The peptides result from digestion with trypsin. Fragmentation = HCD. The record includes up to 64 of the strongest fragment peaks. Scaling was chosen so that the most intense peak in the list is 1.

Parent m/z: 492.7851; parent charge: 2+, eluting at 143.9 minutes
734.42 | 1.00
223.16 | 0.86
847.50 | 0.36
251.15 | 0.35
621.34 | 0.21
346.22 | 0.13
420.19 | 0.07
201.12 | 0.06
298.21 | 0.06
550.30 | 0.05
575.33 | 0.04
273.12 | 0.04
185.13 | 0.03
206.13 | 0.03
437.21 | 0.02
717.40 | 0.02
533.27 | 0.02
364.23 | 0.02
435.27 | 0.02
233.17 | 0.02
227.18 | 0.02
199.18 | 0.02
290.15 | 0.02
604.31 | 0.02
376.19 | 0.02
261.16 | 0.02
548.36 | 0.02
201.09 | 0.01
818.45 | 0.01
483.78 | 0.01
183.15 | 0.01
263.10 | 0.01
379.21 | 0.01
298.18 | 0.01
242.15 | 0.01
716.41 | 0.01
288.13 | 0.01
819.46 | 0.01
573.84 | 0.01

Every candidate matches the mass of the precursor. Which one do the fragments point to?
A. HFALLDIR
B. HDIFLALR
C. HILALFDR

(C)

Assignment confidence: 99%
Fragment ions:
  185.13 internal LA
  199.18 internal IL-CO
  223.16 a2
  227.18 internal IL
  233.17 internal LF-CO
  251.15 b2
  261.16 internal LF
  263.10 internal FD
  273.12 y2-NH3
  290.15 y2
  298.21 internal ILA
  346.22 b3-H2O
  364.23 b3
  376.19 internal LFD
  420.19 y3-NH3
  435.27 b4
  437.21 y3
  483.78 p-H2O^2+
  533.27 y4-NH3
  548.36 b5
  550.30 y4
  604.31 y5-NH3
  621.34 y5
  716.41 y6-H2O
  717.40 y6-NH3
  734.42 y6
  847.50 y7